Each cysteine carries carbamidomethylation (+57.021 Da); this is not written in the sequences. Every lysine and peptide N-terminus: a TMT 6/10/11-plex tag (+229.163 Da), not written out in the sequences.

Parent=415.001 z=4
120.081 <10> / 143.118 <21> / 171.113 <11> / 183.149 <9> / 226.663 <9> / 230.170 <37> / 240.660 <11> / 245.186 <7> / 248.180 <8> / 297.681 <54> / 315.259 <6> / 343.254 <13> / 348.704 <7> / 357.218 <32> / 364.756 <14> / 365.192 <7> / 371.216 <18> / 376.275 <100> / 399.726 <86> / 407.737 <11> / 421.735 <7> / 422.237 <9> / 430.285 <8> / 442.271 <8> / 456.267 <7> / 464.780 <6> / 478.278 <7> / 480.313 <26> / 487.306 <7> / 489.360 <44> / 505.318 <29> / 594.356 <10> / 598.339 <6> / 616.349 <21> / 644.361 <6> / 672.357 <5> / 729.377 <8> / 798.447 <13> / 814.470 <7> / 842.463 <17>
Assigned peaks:
m/z 376.275: y1
m/z 505.318: y2
m/z 343.254: b1
m/z 480.313: b2
m/z 240.660: b2^2
m/z 594.356: b3
m/z 297.681: b3^2
m/z 371.216: b4^2
m/z 798.447: b5
m/z 399.726: b5^2
m/z 456.267: b6^2
m/z 487.306: y2-18
m/z 616.349: y3-17
m/z 315.259: a1
m/z 143.118: int GL-28
m/z 171.113: int GL
m/z 120.081: immonium F
m/z 230.170: whole tag
Interpretation: IHNFGLIQEK (prob. 99%)
Modified residues: only the fixed ones
Elemental formula: C71[13C]8H127N17[15N]2O19
Theoretical neutral mass: 1655.9765 Da
Intensity explained: 66%
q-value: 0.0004
Protein: Very long-chain specific acyl-CoA dehydrogenase, mitochondrial (ACADVL, P49748)
Protein positions: 373-382
Species: Homo sapiens
Residues whose order the peaks leave open: I7-Q8

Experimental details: The material is from Homo sapiens. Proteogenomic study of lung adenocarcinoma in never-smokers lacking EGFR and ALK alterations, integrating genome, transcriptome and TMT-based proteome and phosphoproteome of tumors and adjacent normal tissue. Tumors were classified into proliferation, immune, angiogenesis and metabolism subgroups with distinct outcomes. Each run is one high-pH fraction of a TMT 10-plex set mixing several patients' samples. Enzymatic digestion was performed using trypsin. Acquisition: HCD on Q Exactive.